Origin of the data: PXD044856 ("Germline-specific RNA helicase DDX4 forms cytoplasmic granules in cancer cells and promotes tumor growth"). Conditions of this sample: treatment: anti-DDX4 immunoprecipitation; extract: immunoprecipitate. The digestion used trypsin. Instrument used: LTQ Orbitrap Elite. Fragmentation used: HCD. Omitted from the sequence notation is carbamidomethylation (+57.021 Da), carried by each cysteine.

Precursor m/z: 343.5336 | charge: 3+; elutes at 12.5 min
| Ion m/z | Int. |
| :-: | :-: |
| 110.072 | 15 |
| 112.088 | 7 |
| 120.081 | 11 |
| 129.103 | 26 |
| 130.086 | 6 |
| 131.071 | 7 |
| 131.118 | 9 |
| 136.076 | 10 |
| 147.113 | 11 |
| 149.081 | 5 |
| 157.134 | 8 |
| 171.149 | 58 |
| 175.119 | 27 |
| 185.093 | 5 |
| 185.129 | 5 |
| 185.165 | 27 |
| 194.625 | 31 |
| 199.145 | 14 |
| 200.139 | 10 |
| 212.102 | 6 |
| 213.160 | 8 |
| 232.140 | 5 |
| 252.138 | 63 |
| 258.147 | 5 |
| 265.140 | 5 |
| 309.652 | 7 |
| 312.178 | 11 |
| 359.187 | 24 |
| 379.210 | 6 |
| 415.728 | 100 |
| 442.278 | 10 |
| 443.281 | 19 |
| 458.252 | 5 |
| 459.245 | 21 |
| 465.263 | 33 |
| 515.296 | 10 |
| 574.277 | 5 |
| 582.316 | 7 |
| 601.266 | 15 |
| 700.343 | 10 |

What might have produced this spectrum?
VVIVDDRGR
Conf.: 0.99

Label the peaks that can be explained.
- 175.119: y1
- 232.140: y2
- 194.625: y3 2+
- 252.138: y4 2+
- 309.652: y5 2+
- 359.187: y6 2+
- 415.728: y7 2+
- 465.263: y8 2+
- 199.145: b2
- 601.266: y5-NH3
- 700.343: y6-NH3
- 171.149: a2
- 185.165: int VI-CO
- 213.160: int VI
- 112.088: R-NH3 immonium